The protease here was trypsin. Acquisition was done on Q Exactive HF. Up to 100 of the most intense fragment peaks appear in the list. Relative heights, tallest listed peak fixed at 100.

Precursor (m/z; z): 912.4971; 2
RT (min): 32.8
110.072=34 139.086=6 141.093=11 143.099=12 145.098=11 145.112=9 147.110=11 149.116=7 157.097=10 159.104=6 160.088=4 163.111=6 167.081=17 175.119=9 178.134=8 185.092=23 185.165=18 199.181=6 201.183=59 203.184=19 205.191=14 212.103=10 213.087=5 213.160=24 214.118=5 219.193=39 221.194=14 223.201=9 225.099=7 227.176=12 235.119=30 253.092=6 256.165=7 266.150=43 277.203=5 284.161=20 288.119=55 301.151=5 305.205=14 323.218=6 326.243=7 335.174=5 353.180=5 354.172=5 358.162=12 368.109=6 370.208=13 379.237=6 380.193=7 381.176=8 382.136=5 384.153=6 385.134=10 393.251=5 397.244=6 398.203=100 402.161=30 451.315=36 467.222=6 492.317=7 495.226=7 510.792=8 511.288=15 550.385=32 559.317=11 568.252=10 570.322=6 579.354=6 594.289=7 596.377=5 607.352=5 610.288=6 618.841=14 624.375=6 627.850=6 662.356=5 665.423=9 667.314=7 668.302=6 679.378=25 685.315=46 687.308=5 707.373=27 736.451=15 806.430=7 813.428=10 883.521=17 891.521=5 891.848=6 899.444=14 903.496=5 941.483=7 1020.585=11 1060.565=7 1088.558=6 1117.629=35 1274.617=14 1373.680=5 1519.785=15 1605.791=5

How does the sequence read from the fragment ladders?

With m/z 912.4971 and charge 2+, the precursor has a neutral mass of 1822.980 Da.

Here is the y series, read from the C-terminus and starting from water plus a proton (19.018):
y1 451.315: +432.297 = K(+304.21)
y2 550.385: +99.070 = V
y3 665.423: +115.038 = D
y4 736.451: +71.028 = A
y5 883.521: +147.070 = F
y6 1020.585: +137.064 = H
y7 1117.629: +97.044 = P
Mass difference, last y ion to MH+: 706.36 = a stretch that the mass alone does not identify

b series, reading in from the N-terminus, initial value a proton (1.007):
b2 213.160: +212.153 = perhaps L/I + V (order unknown)
b3 326.243: +113.083 = L/I
b5 570.322: +244.079 = perhaps D + E, or M(+15.99) + P (order unknown)
b6 707.373: +137.051 = H
b8 941.483: +234.110 = perhaps A + Y, or F + S, or H + P (order unknown)
b9 1088.558: +147.075 = F
b11 1274.617: +186.059 = perhaps A + D, or E + G (order unknown)
b12 1373.680: +99.063 = V
Last b -> MH+ - H2O (whole peptide): 432.30 = K(+304.21)

Result: <gap 212.153>L<gap 244.079>HPHFADVK[iTRAQ8plex], incomplete where a mass is shown. Leu and Ile weigh the same, so both are written L.

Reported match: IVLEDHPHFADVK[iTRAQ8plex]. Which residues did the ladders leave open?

- IV: calculated 212.152, observed 212.153
- ED: calculated 244.070, observed 244.079
Whole peptide: calculated 1822.988 Da, measured 1822.980.

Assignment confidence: very high
Fragment assignments:
mz,ion
451.315,y1
1117.629,y7
110.072,Imm-H
550.385,y2
707.373,b6
679.378,a6
213.160,b2
185.165,a2
883.521,y5
736.451,y4
618.841,y8-H2O++
1274.617,b11
358.162,internal LED
1020.585,y6
559.317,y7++
568.252,internal PHFAD
665.423,y3
510.792,y6++
326.243,b3
941.483,b8
806.430,y11++
1060.565,a9
570.322,b5
627.850,y8++
1088.558,b9
382.136,internal EDH
1373.680,b12
903.496,p-H2O++